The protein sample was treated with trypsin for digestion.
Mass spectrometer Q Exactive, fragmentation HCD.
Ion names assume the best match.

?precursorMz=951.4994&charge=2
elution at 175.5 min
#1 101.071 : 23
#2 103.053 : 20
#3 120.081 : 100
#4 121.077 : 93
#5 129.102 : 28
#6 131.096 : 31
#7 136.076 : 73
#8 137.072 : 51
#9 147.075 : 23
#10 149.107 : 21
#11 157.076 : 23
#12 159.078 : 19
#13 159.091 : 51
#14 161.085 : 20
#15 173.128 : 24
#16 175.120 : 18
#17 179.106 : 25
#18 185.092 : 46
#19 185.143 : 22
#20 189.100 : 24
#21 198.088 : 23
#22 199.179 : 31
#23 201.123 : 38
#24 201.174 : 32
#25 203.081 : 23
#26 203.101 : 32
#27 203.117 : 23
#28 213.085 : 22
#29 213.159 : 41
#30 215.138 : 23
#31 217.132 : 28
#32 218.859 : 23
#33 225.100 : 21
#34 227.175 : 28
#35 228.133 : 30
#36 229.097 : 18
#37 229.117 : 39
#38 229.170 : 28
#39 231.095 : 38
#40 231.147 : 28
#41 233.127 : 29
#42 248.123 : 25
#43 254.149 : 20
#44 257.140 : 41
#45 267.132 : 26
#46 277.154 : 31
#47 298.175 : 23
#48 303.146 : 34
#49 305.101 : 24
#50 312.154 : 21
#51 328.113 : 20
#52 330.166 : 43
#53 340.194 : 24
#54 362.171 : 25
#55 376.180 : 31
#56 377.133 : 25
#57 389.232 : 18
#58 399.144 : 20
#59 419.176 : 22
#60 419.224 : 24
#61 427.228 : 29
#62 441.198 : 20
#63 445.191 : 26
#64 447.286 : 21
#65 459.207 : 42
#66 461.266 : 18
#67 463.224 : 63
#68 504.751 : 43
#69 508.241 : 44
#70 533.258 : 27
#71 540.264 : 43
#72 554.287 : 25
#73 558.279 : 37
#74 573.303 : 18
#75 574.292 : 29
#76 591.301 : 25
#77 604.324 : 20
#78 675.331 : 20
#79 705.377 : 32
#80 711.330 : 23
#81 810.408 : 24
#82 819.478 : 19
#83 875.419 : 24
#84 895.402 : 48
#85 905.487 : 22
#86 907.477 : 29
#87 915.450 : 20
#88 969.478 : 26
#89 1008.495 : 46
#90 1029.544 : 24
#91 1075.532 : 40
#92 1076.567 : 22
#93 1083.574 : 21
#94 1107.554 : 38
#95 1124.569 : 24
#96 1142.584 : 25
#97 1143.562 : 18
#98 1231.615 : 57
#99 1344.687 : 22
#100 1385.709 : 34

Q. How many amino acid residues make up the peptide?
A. Number of residues: 18.

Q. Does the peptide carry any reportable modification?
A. None.

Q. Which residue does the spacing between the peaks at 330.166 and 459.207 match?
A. The match is glutamate (E): gap 129.041, residue mass 129.043.

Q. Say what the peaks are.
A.
* 120.081 = imm. F
* 201.123 = a(2)
* 229.117 = b(2)
* 312.154 = b(3)-H2O
* 330.166 = b(3)
* 340.194 = y(3)
* 427.228 = y(4)
* 441.198 = b(4)-H2O
* 445.191 = internal DTEV
* 459.207 = b(4)
* 540.264 = b(5)-H2O
* 558.279 = b(5)
* 574.292 = y(5)
* 875.419 = y(8)
* 1075.532 = y(10)
* 1124.569 = b(11)-H2O
* 1142.584 = b(11)
* 1231.615 = y(12)
* 1344.687 = y(13)

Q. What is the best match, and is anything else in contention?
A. LDTEVIGVSIDSVFSHLA
Posterior probability: 0.99
Runners-up: none

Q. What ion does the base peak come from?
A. m/z 120.081: imm. F, the immonium ion of phenylalanine.

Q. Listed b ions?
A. b2, b3, b4, b5 and b11.

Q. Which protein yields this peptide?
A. thioredoxin-dependent peroxiredoxin (PHYPA_000930, A0A2K1L8Z5), residues 152 to 169.